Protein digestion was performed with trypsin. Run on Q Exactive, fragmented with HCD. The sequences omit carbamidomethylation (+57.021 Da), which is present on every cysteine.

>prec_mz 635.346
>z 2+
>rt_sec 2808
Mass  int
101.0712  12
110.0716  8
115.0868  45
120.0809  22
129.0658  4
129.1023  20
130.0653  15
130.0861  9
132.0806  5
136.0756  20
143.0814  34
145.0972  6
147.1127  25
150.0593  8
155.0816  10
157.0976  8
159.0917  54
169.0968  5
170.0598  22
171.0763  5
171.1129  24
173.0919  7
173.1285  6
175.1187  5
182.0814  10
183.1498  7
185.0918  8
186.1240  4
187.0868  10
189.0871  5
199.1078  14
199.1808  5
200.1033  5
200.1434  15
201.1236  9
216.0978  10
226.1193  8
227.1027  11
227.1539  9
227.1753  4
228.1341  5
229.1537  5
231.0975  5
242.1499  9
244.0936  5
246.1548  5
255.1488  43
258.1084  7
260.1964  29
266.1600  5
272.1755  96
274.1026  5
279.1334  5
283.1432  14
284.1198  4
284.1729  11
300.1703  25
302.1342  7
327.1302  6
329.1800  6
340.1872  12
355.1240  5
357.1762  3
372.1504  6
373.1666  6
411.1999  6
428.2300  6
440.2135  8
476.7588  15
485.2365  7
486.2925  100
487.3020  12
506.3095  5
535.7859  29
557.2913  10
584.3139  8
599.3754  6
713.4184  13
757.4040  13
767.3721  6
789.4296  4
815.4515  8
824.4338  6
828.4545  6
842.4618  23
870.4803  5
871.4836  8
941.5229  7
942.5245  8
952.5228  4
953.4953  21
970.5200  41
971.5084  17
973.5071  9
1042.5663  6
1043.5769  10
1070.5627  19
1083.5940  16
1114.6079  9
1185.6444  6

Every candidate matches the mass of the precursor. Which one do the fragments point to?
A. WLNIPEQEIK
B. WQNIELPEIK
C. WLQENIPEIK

(C)

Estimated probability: 99%
Fragment ions: 101.0712 -> Q immonium, 129.1023 -> y1-H2O, 130.0861 -> y1-NH3, 147.1127 -> y1, 159.0917 -> W immonium, 260.1964 -> y2, 272.1755 -> a2, 300.1703 -> b2, 340.1872 -> int(IPE), 357.1762 -> int(ENI), 372.1504 -> int(QEN), 411.1999 -> b3-NH3, 428.2300 -> b3, 476.7588 -> y8-H2O(2+), 485.2365 -> int(LQEN), 486.2925 -> y4, 599.3754 -> y5, 713.4184 -> y6, 767.3721 -> b6-NH3, 842.4618 -> y7, 953.4953 -> y8-NH3, 970.5200 -> y8, 1083.5940 -> y9